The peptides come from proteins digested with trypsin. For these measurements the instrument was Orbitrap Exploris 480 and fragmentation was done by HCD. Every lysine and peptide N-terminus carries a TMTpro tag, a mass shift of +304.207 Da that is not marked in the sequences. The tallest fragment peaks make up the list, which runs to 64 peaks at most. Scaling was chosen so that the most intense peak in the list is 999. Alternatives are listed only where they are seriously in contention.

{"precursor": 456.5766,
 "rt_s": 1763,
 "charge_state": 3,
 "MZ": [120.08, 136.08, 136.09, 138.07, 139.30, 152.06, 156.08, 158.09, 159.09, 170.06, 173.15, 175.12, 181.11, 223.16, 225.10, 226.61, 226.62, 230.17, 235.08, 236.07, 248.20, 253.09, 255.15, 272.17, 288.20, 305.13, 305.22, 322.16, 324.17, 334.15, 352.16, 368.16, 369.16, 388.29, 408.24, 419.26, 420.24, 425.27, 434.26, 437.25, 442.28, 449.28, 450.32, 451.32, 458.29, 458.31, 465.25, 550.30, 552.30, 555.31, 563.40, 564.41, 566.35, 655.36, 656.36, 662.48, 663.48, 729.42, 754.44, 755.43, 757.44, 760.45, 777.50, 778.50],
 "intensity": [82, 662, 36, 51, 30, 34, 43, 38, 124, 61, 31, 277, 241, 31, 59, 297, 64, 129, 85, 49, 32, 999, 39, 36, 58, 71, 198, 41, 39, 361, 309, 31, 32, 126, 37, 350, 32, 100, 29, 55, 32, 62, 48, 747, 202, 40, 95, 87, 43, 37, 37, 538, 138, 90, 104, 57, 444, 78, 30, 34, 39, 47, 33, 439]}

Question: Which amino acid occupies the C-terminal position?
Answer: Arginine (R).

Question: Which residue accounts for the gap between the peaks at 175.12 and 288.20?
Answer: The residue matching the gap of 113.08 is leucine or isoleucine (L/I), residue mass 113.08.

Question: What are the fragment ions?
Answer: y1 = 175.12, y2 = 288.20, y3 = 425.27, y5 = 655.36, b1 = 419.26, b2 = 550.30, y1-NH3 = 158.09, y3-NH3 = 408.24, imm(Y) = 136.08, cleaved tag = 305.22

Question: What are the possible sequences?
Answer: NMYTEHLR
Conf.: 98%

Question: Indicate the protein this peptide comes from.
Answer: Epididymis-specific alpha-mannosidase (Man2b2, O54782), residues 433 to 440.

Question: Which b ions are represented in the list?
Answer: b1 and b2.

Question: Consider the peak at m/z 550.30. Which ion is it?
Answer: The signal at m/z 550.30 corresponds to b2, namely the first 2 residues (NM), charge 1+.